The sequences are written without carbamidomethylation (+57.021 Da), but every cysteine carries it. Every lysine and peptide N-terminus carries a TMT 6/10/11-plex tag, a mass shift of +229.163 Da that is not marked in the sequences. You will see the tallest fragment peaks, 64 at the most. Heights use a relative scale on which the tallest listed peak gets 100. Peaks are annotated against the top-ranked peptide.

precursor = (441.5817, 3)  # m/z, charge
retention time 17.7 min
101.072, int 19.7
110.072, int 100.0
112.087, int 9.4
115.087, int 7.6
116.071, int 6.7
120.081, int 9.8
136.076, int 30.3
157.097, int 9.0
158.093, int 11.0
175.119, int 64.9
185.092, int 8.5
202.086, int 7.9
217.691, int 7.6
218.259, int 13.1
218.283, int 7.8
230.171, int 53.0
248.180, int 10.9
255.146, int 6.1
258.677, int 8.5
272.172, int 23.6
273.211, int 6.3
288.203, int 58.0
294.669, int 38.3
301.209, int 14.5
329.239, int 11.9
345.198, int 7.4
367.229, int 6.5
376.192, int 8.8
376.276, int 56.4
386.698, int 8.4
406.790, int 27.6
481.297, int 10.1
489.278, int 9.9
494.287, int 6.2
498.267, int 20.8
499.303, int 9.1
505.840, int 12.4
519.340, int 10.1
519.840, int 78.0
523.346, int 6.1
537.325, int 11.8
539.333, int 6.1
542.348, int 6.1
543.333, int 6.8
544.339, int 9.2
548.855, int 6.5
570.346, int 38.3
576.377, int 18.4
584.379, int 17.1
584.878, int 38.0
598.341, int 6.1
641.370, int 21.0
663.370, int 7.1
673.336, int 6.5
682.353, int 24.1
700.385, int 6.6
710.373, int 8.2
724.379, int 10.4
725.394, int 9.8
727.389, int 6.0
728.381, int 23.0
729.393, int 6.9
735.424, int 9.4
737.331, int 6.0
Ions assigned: y1 (175.12) | y2 (272.17) | y4 (498.27) | y6 (682.35) | b1 (301.21) | b3 (499.30) | b4 (570.35) | y1-NH3 (158.09) | y2-NH3 (255.15) | b3-H2O (481.30) | a1 (273.21) | a4 (542.35) | immonium R-NH3 (112.09) | intact tag (230.17)
Peptide call: APTAAPSPEPR
Match probability: 0.99
Elemental formula: C55[13C]4H96N15[15N]O18; Calculated monoisotopic mass: 1321.7193 Da; Error: +3.0 ppm; Explained intensity: 26%; Bonds covered: 7 of 10; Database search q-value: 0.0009; Measured neutral mass: 1321.723 Da; Stretches of unproven order: P2-T3, P6-S7, P8-E9

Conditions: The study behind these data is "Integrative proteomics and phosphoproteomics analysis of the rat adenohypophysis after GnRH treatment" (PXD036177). Species sampled: Rattus norvegicus. Experimental condition: material: adenohypophysis; multiplexed conditions: negative control and GnRH (gonadorelin) treated. Digest: trypsin. MS2 spectra: HCD, acquired on Q Exactive HF.